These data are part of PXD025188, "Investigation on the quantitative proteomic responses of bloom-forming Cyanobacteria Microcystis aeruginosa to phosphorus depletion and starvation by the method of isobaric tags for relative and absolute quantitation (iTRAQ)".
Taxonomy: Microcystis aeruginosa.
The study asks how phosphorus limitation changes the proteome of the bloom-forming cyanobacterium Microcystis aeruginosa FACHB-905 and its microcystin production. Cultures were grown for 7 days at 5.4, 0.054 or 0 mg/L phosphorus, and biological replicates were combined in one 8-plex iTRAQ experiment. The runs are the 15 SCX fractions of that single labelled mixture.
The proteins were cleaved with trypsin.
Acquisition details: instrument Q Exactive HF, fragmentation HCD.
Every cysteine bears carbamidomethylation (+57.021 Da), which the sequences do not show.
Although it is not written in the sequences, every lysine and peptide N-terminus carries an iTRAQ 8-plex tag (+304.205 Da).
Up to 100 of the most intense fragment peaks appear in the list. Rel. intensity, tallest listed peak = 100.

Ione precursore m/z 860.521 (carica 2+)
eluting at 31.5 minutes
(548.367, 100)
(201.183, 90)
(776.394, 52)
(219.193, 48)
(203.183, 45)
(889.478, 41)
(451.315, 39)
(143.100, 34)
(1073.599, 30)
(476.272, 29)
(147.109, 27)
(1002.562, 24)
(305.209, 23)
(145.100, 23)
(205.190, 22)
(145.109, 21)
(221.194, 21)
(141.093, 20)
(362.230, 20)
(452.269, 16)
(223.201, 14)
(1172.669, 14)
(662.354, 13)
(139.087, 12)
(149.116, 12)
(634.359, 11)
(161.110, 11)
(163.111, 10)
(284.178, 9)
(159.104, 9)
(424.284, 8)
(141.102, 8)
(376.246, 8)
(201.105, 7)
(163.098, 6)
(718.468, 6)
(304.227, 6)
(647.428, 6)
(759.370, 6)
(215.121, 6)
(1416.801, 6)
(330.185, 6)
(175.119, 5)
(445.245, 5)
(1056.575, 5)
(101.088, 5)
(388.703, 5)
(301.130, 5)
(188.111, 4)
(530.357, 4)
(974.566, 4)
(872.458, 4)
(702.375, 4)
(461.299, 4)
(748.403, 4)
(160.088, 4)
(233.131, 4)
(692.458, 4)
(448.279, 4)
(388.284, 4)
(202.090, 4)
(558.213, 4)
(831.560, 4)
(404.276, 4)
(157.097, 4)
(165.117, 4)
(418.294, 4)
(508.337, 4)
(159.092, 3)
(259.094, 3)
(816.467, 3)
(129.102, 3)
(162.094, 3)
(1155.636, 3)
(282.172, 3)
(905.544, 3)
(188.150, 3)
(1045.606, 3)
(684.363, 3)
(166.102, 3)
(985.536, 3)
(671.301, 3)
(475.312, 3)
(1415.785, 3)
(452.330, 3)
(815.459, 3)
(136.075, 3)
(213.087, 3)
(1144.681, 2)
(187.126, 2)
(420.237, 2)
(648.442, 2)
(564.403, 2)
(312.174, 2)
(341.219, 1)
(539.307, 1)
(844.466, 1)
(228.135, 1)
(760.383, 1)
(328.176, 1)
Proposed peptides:
* GNWNIIAVPK: almost certain
Modified residues: only the fixed ones | Formula: C66[13C]14H130N20[15N]2O19 | Calculated monoisotopic mass: 1719.0293 Da | Share of listed intensity explained: 41% | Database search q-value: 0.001 | Order taken from the database: none
Annotation: y1 = 451.315, y2 = 548.367, y3 = 647.428, y4 = 718.468, y5 = 831.560, b1 = 362.230, b2 = 476.272, b3 = 662.354, b4 = 776.394, b5 = 889.478, b6 = 1002.562, b7 = 1073.599, b8 = 1172.669, y2-H2O = 530.357, b4-NH3 = 759.370, b5-NH3 = 872.458, b6-NH3 = 985.536, b7-NH3 = 1056.575, b8-NH3 = 1155.636, a2 = 448.279, a3 = 634.359, a4 = 748.403, a6 = 974.566, a7 = 1045.606, NII internal = 341.219, immonium W = 159.092, cleaved tag = 305.209